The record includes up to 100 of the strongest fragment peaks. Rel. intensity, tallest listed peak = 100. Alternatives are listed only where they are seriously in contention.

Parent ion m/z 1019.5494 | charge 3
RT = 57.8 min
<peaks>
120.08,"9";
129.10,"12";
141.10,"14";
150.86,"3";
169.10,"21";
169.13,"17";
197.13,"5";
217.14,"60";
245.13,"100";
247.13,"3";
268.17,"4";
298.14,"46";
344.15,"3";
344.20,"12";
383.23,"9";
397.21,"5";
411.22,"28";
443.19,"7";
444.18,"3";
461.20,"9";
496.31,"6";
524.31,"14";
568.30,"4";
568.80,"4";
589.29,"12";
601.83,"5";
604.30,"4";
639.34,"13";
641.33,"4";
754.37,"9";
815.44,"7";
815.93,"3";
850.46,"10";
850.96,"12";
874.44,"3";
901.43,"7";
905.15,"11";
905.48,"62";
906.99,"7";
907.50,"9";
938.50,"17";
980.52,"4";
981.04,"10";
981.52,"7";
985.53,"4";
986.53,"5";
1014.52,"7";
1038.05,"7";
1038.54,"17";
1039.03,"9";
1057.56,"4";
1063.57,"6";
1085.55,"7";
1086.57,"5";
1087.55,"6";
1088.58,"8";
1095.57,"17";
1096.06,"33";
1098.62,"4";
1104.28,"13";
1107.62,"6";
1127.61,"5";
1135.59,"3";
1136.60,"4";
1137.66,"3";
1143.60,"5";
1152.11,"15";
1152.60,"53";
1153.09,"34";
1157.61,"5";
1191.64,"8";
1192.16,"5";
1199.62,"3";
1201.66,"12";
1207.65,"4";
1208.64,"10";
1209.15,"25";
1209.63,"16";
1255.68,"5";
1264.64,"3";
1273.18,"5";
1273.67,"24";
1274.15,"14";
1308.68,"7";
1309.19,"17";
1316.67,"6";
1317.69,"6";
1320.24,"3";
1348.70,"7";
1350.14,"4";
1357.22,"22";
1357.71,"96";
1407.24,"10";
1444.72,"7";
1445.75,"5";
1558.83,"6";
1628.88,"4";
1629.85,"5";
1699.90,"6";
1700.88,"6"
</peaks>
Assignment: IMVPAEILDDFIAALQDIRETLKQQGE (0.90)
Modifications: none
Formula: C135H222N34O44S
Source protein: PUR-alpha/beta/gamma DNA/RNA-binding (Amuc_2038, B2UP77)
Protein positions: 44-70
Organism: Akkermansia muciniphila
Observed mass: 3055.626 Da
What each peak is: 120.08 (imm. F), 217.14 (a2), 245.13 (b2), 268.17 (internal-VPA), 298.14 (internal-PAE), 344.20 (b3), 397.21 (internal-VPAE), 411.22 (internal-PAEI), 443.19 (y4-H2O), 444.18 (y4-NH3), 461.20 (y4), 524.31 (internal-PAEIL), 589.29 (y5), 639.34 (internal-PAEILD), 641.33 (b6), 850.46 (y15^2), 850.96 (y15^2 13C), 906.99 (y16^2), 907.50 (y16^2 13C), 980.52 (y17^2), 1038.05 (y18^2), 1086.57 (y19-H2O^2), 1088.58 (y9), 1095.57 (y19^2), 1127.61 (b20^2), 1143.60 (y20-NH3^2), 1152.11 (y20^2), 1199.62 (y21-H2O^2), 1201.66 (y10), 1208.64 (y21^2), 1264.64 (y22-NH3^2), 1273.18 (y22^2), 1308.68 (y23^2), 1309.19 (y23^2 13C), 1316.67 (y11), 1348.70 (y24-NH3^2), 1357.22 (y24^2), 1357.71 (b12), 1444.72 (y12), 1628.88 (y14), 1699.90 (y15)

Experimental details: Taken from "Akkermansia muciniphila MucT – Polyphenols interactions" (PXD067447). Sample organism: Akkermansia muciniphila ATCC BAA-835. Experimental condition: strain: MucT (ATCC BAA-835); material: cells; medium: basal medium; treatment: vehicle control; time: 12 h. The digest was prepared with trypsin. Fragmentation: HCD; instrument: Orbitrap Exploris 480.